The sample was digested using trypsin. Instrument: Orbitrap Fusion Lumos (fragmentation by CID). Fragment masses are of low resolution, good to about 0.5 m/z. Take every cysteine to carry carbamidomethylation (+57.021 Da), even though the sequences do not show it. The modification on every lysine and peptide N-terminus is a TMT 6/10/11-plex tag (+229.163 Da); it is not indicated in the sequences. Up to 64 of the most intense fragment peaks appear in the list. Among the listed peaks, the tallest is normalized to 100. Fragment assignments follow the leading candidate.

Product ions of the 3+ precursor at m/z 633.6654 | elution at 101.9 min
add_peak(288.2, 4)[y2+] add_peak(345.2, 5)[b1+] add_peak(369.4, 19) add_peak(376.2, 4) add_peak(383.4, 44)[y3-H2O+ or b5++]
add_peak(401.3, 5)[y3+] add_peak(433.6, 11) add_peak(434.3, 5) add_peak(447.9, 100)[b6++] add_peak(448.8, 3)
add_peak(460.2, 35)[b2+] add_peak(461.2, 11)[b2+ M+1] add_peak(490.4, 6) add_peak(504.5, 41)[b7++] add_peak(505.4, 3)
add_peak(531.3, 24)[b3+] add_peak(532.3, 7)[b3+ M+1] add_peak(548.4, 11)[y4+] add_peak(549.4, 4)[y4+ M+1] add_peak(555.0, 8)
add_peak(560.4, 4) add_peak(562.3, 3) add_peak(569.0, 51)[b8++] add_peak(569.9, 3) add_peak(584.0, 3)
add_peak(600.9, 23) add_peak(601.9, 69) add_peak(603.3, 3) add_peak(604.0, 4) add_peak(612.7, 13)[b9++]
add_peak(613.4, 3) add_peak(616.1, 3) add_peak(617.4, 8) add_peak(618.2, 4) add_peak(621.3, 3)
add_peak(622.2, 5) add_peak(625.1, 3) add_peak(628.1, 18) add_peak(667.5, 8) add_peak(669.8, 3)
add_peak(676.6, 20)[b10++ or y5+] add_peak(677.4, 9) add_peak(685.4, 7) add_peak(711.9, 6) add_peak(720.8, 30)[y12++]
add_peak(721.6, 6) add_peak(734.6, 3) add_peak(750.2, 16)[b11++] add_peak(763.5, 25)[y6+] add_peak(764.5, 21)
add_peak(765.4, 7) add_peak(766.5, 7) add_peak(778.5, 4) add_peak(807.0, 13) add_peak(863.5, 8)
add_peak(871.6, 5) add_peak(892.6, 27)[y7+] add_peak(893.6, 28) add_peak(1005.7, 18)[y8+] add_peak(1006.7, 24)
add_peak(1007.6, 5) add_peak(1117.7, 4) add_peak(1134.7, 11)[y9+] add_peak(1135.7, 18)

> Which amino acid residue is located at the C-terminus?
The residue is arginine (R).

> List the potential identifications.
- DDAPHELESQFILR: 99%

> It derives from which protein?
Transcription initiation factor TFIID subunit 7 (TAF7, Q15545), residues 6 to 19.

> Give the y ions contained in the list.
y2, y3, y4, y6, y7, y8, y9 and y12.

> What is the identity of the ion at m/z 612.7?
At m/z 612.7: b9++, corresponding to the first 9 residues (DDAPHELES), charge 2+.

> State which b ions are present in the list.
b1, b2, b3, b6, b7, b8, b9 and b11.